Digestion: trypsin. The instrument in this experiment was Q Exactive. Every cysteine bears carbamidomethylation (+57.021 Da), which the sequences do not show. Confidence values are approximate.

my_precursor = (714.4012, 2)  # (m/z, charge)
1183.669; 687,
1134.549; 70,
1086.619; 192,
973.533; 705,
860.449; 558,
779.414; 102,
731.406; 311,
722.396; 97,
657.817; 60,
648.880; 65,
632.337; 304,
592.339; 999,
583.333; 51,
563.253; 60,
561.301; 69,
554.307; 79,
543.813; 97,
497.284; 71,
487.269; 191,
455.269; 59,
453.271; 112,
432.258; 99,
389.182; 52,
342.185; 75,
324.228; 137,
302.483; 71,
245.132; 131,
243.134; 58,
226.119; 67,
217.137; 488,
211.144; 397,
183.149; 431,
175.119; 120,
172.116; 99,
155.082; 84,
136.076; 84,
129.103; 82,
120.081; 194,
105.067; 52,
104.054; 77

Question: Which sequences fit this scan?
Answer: MLPLLEVAEKER
Probability correct: 0.99

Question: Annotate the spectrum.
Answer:
mz,ion
592.339,y10++
973.533,y8
1183.669,y10
860.449,y7
217.137,a2
183.149,LP-CO internal
211.144,LP internal
731.406,y6
632.337,y5
1086.619,y9
487.269,y8++
324.228,LPL internal
245.132,b2
175.119,y1
453.271,PLLE internal
432.258,y3
543.813,y9++
554.307,b10-NH3++
104.054,Imm-M
342.185,b3
561.301,y4
648.880,y11++
455.269,b4
243.134,LE internal
583.333,y10-H2O++